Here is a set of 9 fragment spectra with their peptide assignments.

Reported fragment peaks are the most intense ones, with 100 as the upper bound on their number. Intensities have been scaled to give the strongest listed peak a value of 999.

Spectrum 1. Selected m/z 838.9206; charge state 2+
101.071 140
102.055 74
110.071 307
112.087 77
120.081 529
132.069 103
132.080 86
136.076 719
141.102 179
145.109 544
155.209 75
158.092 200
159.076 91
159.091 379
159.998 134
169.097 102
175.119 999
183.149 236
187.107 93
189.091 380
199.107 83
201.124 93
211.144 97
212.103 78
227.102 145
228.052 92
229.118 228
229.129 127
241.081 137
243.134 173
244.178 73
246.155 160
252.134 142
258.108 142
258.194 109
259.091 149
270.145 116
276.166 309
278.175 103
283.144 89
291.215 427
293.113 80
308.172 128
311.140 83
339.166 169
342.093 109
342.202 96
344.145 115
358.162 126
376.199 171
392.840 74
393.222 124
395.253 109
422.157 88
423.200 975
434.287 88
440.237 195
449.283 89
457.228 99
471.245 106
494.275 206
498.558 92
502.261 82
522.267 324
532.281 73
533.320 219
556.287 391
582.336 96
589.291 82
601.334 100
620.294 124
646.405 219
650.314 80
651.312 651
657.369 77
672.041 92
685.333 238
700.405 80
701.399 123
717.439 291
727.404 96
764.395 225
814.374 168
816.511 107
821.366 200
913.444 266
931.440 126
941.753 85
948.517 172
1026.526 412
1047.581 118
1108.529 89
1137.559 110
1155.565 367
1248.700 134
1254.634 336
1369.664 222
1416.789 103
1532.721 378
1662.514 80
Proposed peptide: [+144.1021]-YDVEIVEEYFAR
How sure: very high, 99%
Molecular formula: C75[13C]3H113N16[15N]O24
Calculated monoisotopic mass: 1675.8215 Da
Explained intensity: 55%
Ions assigned:
  175.119 y1
  423.200 b2
  136.076 Imm-Y
  651.312 b4
  145.109 tag ion
  120.081 Imm-F
  1026.526 y8
  556.287 y4
  1155.565 y9
  1254.634 y10
  522.267 b3
  913.444 y7
  685.333 y5
  229.118 int. VE
  764.395 b5
  1369.664 y11
  494.275 a3
  158.092 y1-NH3
  243.134 int. EI
  376.199 y3-NH3
  814.374 y6
  246.155 y2
  259.091 int. EE
  241.081 int. EE-H2O
  308.172 b1
  229.129 y2-NH3
  358.162 int. VEE
  393.222 y3
  344.145 int. DVE
  1137.559 y9-H2O
  471.245 int. EIVE
  457.228 y7 2+
  342.202 int. VEI
  201.124 int. VE-CO
  283.144 int. YF-CO
  422.157 int. EEY
  311.140 int. YF
  293.113 int. EY
  112.087 Imm-R-NH3
  102.055 Imm-E

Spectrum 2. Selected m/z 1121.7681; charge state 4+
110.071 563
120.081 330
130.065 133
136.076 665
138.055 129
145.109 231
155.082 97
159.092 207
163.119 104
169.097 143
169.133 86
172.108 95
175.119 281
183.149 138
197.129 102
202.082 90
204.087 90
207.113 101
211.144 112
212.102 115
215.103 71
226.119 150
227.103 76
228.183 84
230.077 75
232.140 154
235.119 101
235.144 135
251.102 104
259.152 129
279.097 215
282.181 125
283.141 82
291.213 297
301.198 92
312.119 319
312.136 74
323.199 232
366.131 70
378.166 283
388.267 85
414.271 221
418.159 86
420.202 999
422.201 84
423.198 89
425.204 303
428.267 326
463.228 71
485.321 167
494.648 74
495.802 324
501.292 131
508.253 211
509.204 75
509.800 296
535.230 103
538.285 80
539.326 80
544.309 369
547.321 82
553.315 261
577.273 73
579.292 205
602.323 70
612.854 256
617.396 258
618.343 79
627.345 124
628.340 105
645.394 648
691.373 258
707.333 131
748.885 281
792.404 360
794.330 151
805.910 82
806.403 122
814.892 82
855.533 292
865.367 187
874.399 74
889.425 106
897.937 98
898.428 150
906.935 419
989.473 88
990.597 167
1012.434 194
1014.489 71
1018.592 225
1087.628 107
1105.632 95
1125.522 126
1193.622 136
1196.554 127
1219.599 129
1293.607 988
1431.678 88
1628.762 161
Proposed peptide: [+144.1021]-NNK[+144.1021]PLYSFEDNSDYVYDVMWSPTHPALFAC[+57.0215]VDGMGR
How sure: very high, 99%
Molecular formula: C195[13C]6H291N49[15N]2O60S3
Calculated monoisotopic mass: 4483.0591 Da
Explained intensity: 65%
Ions assigned:
  420.202 y4
  1293.607 y12
  136.076 Imm-Y
  645.394 b3
  110.071 Imm-H
  906.935 b13 2+
  544.309 b7-H2O 2+
  120.081 Imm-F
  428.267 b5 2+
  509.800 b6 2+
  855.533 b5
  378.166 int. DYV
  748.885 b10 2+
  175.119 y1
  553.315 b7 2+
  617.396 a3
  691.373 b9 2+
  323.199 b3 2+
  145.109 tag ion
  1018.592 b6
  279.097 int. DY
  159.092 Imm-W
  1012.434 y9
  865.367 y8
  990.597 a6
  1628.762 y15
  232.140 y2
  794.330 y7
  898.428 b13-NH3 2+
  169.097 int. PA
  183.149 int. PL-CO
  501.292 b6-NH3 2+
  259.152 b1
  1196.554 y11
  1125.522 y10
  282.181 int. PAL
  211.144 int. PL
  251.102 int. YS
  535.230 y5
  235.119 int. HP
  897.937 b13-H2O 2+
  1105.632 b7
  202.082 int. NS
  423.198 int. SPTH
  805.910 b11 2+
  814.892 y15 2+
  618.343 b8-NH3 2+
  230.077 int. DN
  509.204 int. YDVM
  215.103 int. DV
  366.131 int. SDY

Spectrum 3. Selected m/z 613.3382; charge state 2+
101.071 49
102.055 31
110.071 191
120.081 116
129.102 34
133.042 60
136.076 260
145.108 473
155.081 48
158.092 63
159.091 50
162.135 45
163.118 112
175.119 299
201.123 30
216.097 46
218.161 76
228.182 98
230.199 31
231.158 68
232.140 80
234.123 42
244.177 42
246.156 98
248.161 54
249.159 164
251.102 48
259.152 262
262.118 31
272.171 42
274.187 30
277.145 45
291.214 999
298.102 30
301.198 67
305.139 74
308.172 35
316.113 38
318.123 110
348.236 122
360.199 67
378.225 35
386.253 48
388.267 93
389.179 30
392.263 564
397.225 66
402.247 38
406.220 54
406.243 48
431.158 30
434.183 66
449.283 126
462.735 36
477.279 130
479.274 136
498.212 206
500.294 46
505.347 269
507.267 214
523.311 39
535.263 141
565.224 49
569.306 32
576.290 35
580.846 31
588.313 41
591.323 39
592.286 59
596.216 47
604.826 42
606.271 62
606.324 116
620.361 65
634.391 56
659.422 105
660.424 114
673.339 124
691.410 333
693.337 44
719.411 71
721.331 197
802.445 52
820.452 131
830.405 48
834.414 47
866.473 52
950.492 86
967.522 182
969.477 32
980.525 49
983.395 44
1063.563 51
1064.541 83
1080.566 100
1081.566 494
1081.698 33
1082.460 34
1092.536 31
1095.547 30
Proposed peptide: [+144.1021]-TNFIEADK[+144.1021]
How sure: very high, 99%
Molecular formula: C49[13C]6H88N12[15N]2O17
Calculated monoisotopic mass: 1224.6594 Da
Explained intensity: 28%
Ions assigned:
  291.214 y1
  145.108 tag ion
  507.267 b3
  479.274 a3
  477.279 y3
  606.324 y4
  120.081 Imm-F
  246.156 b1
  218.161 a1
  719.411 y5
  360.199 b2
  620.361 b4
  866.473 y6
  980.525 y7
  406.243 y2
  604.826 prec-NH3 2+
  588.313 y4-H2O
  316.113 int. EAD
  102.055 Imm-E
  298.102 int. EAD-H2O
  274.187 y1-NH3

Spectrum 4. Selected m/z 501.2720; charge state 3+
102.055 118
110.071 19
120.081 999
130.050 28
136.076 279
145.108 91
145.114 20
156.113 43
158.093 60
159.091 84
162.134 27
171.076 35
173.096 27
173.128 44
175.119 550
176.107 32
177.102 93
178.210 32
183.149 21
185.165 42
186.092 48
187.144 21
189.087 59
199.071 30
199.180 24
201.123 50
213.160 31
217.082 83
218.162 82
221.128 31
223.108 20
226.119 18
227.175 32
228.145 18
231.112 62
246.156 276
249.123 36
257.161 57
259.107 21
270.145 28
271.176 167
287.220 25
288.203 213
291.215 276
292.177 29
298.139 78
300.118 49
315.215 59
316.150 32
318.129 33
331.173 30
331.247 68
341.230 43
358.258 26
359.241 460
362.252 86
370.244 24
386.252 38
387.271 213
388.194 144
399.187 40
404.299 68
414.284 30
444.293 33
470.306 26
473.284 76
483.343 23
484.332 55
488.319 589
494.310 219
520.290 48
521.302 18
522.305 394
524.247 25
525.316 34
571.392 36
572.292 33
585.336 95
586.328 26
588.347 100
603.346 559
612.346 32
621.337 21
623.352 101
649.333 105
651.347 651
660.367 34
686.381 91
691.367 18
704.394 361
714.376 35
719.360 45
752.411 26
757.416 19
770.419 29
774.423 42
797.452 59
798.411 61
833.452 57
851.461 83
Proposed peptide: [+144.1021]-TIYEFTDTVIR
How sure: very high, 99%
Molecular formula: C66[13C]3H108N15[15N]O21
Calculated monoisotopic mass: 1500.7946 Da
Explained intensity: 75%
Ions assigned:
  120.081 Imm-F
  651.347 b4
  488.319 y4
  603.346 y5
  175.119 y1
  359.241 b2
  522.305 b3
  704.394 y6
  136.076 Imm-Y
  246.156 b1
  494.310 a3
  288.203 y2
  387.271 y3
  271.176 y2-NH3
  102.055 Imm-E
  623.352 a4
  585.336 y5-H2O
  686.381 y6-H2O
  145.108 tag ion
  851.461 y7
  217.082 int. TD
  218.162 a1
  298.139 int. DTV-H2O
  331.247 a2
  231.112 int. FT-H2O
  798.411 b5
  158.093 y1-NH3
  189.087 int. TD-CO
  833.452 y7-H2O
  201.123 int. TV
  300.118 int. TDT-H2O
  173.128 int. TV-CO
  341.230 b2-H2O
  185.165 int. VI-CO
  249.123 int. FT
  572.292 y9 2+
  318.129 int. TDT
  316.150 int. DTV
  213.160 int. VI
  221.128 int. FT-CO
  199.071 int. TD-H2O
  770.419 a5
  470.306 y4-H2O
  370.244 y3-NH3

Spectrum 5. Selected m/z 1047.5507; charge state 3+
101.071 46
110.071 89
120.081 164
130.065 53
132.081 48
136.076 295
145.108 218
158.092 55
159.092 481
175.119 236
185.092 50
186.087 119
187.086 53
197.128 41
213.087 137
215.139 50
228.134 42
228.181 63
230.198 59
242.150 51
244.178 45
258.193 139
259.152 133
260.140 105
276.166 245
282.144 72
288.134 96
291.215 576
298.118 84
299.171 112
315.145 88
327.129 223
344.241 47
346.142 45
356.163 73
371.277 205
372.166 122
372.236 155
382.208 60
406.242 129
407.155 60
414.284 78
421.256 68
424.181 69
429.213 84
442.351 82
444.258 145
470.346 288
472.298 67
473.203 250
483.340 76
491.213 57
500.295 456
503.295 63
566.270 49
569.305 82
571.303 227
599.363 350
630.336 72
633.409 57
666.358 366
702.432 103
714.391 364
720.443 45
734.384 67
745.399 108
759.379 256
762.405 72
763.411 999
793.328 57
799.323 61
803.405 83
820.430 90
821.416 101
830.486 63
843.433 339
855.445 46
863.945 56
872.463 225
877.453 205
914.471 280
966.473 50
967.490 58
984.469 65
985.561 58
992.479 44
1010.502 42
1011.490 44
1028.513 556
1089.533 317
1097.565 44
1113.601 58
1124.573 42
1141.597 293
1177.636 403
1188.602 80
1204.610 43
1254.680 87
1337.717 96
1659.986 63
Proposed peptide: [+144.1021]-NIQVDEANLLTWQGLIVPDNPPYDK[+144.1021]
How sure: very high, 99%
Molecular formula: C137[13C]6H222N34[15N]2O43
Calculated monoisotopic mass: 3139.6433 Da
Explained intensity: 63%
Ions assigned:
  763.411 y5
  291.215 y1
  1028.513 b8
  159.092 Imm-W
  500.295 b3
  666.358 y4
  714.391 b5
  599.363 b4
  843.433 b6
  1089.533 y8
  136.076 Imm-Y
  1141.597 b9
  914.471 b7
  473.203 int. PPYD
  327.129 int. PDN
  145.108 tag ion
  877.453 y6
  372.236 b2
  213.087 int. PD
  259.152 b1
  406.242 y2
  372.166 int. WQG
  186.087 int. AN
  299.171 int. ANL
  745.399 y5-H2O
  260.140 int. TW-CO
  1337.717 b11-H2O
  288.134 int. TW
  315.145 int. WQ
  1254.680 b10
  569.305 y3
  1188.602 y9
  424.181 int. PDNP
  472.298 a3
  382.208 y5 2+
  1113.601 a9
  158.092 int. AN-CO
  242.150 int. IQ
  215.139 int. LT
  185.092 int. PD-CO
  344.241 a2
  101.071 Imm-Q
  992.479 y7
  1011.490 b8-NH3
  1124.573 b9-NH3
  1010.502 b8-H2O
  228.134 int. QV
  197.128 int. VP

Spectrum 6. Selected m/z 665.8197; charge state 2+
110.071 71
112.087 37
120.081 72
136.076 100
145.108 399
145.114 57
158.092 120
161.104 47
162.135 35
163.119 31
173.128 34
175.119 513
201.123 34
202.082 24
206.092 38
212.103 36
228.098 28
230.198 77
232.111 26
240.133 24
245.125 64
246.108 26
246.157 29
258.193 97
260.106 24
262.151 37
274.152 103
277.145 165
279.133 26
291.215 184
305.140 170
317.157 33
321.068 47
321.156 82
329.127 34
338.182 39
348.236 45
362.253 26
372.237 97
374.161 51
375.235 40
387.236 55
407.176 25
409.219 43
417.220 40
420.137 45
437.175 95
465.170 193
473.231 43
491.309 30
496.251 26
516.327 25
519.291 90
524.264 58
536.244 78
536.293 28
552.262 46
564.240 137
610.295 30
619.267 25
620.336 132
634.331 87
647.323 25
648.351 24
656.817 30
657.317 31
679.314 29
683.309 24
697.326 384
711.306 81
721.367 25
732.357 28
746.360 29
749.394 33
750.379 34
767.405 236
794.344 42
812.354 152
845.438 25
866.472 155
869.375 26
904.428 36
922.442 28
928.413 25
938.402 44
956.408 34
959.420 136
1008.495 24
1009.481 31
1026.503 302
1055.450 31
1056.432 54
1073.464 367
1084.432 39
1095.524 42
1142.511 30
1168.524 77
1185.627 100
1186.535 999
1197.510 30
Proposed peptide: [+144.1021]-C[+57.0215]C[+57.0215]VFTGSLSR
How sure: very high, 99%
Molecular formula: C52[13C]3H91N16[15N]O17S2
Calculated monoisotopic mass: 1329.6291 Da
Explained intensity: 44%
Ions assigned:
  175.119 y1
  145.108 tag ion
  1026.503 y9
  767.405 y7
  465.170 b2
  305.140 b1
  277.145 a1
  866.472 y8
  812.354 b5
  564.240 b3
  620.336 y6
  158.092 y1-NH3
  437.175 a2
  519.291 y5
  711.306 b4
  536.244 a3
  120.081 Imm-F
  245.125 y2-NH3
  938.402 b7-H2O
  794.344 b5-H2O
  375.235 y3
  112.087 Imm-R-NH3
  262.151 y2
  956.408 b7
  750.379 y7-NH3
  749.394 y7-H2O
  657.317 prec-H2O 2+ M+1
  1009.481 y9-NH3
  656.817 prec-H2O 2+
  228.098 int. TGS-H2O
  869.375 b6
  246.108 int. TGS
  928.413 a7
  407.176 int. C[+57.0215]VF
  683.309 a4
  1008.495 y9-H2O

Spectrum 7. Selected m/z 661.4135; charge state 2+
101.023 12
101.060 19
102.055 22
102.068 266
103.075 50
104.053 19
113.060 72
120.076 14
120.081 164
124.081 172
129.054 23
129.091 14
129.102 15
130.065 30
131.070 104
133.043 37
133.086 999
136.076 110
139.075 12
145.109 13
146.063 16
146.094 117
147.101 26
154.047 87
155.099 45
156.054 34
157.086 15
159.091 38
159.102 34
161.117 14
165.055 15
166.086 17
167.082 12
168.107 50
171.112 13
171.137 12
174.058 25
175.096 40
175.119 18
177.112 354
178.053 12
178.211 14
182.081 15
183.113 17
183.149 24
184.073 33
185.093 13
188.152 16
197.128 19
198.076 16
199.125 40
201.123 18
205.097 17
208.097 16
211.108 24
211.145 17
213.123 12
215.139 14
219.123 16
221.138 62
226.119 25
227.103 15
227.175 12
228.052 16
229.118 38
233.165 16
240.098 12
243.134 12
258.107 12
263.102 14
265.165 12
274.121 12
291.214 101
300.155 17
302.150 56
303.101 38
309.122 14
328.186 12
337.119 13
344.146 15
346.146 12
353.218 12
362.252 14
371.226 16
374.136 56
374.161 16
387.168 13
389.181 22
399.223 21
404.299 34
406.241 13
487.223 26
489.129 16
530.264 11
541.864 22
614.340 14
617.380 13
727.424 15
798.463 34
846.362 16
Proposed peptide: [+42.0106]-MEAIK[+144.1021]K[+144.1021]K[+144.1021]
How sure: high, 90%
Molecular formula: C51[13C]9H108N13[15N]3O14S
Calculated monoisotopic mass: 1320.8165 Da
Explained intensity: 7%
Ions assigned:
  291.214 y1
  374.136 b3
  303.101 b2
  487.223 b4
  174.058 b1
  102.055 Imm-E
  104.053 Imm-M
  146.063 a1
  145.109 tag ion
  346.146 a3

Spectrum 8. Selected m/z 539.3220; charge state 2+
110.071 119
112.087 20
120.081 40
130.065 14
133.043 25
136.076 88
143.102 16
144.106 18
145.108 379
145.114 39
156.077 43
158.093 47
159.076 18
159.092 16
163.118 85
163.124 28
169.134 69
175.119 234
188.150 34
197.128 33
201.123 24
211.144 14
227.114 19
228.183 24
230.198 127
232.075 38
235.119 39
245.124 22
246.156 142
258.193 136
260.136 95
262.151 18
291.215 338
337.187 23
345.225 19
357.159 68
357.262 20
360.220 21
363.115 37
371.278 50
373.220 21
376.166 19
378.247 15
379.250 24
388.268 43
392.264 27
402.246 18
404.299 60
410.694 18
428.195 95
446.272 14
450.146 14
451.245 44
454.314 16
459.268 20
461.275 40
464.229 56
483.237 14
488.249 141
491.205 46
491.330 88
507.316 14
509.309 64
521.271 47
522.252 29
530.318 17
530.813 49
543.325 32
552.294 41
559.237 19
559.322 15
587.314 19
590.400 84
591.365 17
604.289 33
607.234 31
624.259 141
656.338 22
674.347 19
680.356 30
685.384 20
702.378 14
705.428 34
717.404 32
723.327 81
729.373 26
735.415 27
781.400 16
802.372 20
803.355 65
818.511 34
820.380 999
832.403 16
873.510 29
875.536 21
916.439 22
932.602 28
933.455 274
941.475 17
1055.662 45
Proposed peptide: [+144.1021]-DLDVSIK[+144.1021]
How sure: very high, 99%
Molecular formula: C42[13C]6H84N10[15N]2O15
Calculated monoisotopic mass: 1076.6321 Da
Explained intensity: 24%
Ions assigned:
  145.108 tag ion
  291.215 y1
  488.249 b3
  260.136 b1
  491.330 y3
  590.400 y4
  404.299 y2
  530.813 prec-NH3 2+
  705.428 y5
  818.511 y6
  656.338 b5-H2O
  373.220 b2
  587.314 b4
  345.225 a2
  674.347 b5
  530.318 prec-H2O 2+
  559.322 a4

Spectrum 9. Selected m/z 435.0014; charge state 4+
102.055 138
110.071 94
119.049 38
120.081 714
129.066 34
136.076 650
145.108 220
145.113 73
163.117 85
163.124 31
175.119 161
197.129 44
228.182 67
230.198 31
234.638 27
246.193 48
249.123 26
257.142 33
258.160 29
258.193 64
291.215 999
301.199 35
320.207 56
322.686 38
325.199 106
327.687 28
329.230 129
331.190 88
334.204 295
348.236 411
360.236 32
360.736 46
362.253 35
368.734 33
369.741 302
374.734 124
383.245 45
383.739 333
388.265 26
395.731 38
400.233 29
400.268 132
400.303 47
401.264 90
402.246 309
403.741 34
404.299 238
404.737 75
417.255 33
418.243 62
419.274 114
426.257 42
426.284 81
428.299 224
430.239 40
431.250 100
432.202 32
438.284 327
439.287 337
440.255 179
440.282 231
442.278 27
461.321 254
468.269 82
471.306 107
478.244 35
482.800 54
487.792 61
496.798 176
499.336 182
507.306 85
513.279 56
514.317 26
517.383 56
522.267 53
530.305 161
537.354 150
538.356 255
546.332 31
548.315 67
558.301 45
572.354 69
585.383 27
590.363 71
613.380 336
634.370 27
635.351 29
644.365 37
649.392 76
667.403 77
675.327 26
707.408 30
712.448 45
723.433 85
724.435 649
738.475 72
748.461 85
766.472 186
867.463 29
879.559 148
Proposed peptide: [+144.1021]-K[+144.1021]YSVLYFEQK[+144.1021]
How sure: high, 90%
Molecular formula: C75[13C]9H129N16[15N]3O20
Calculated monoisotopic mass: 1735.9874 Da
Explained intensity: 41%
Ions assigned:
  291.215 y1
  120.081 Imm-F
  136.076 Imm-Y
  383.739 b4 2+
  402.246 y2-NH3
  334.204 b3 2+
  440.282 b5 2+
  145.108 tag ion
  766.472 b4
  530.305 y3-H2O
  879.559 b5
  102.055 Imm-E
  374.734 b4-H2O 2+
  419.274 y2
  325.199 b3-H2O 2+
  401.264 y2-H2O
  748.461 b4-H2O
  667.403 b3
  649.392 b3-H2O
  738.475 a4
  548.315 y3

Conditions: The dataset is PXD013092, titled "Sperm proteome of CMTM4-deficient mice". Derived from Mus musculus. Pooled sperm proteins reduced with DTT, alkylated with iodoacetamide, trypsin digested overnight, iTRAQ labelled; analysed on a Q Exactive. Experimental condition: material: sperm; itraq mix: Cmtm4 knockout and wild type. Cleavage enzyme: trypsin. Mass spectrometer: Q Exactive.